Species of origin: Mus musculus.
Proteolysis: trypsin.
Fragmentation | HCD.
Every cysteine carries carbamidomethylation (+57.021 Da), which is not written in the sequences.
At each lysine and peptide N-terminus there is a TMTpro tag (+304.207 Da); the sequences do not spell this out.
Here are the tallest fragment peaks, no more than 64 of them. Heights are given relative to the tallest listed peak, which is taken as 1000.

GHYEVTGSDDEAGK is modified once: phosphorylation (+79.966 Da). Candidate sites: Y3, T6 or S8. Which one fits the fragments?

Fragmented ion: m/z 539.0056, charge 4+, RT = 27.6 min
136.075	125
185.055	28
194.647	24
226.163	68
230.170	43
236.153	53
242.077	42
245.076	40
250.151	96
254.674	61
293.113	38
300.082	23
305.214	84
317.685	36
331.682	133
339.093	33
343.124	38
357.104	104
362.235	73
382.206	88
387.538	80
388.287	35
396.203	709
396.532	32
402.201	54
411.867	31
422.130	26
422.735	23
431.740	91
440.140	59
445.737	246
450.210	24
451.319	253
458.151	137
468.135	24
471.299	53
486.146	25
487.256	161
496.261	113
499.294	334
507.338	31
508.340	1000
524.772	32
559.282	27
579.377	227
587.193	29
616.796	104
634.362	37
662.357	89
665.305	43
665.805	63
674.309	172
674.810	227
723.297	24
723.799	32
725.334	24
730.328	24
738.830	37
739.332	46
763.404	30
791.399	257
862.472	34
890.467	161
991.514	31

Agreement with b6(2+) at 496.261, b7(2+) at 524.772 and b6 at 991.514 is found for S8 but not for T6. Localization to S8 is in line with b4(2+) at 396.203, b5(2+) at 445.737 and b4 at 791.399; localization to Y3 is not. The site turns out to be S8: GHYEVTGS[+79.9663]DDEAGK.

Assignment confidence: 0.98
Interpreted peaks:
136.075	imm. Y
226.163	y1(2+)
245.076	internal DE
250.151	b2(2+)
254.674	y2(2+)
293.113	internal YE
305.214	intact tag
331.682	b3(2+)
362.235	b1
396.203	b4(2+)
445.737	b5(2+)
451.319	y1
471.299	a2
487.256	b6-H2O(2+)
496.261	b6(2+)
499.294	b2
508.340	y2
524.772	b7(2+)
559.282	b8-H3PO4(2+)
579.377	y3
616.796	b9-H3PO4(2+)
634.362	a3
662.357	b3
674.309	b10-H3PO4(2+)
674.810	b10-H3PO4(2+) isotope
723.297	b10(2+)
723.799	b10(2+) isotope
738.830	b11-H3PO4(2+)
739.332	b11-H3PO4(2+) isotope
763.404	a4
791.399	b4
862.472	a5
890.467	b5
991.514	b6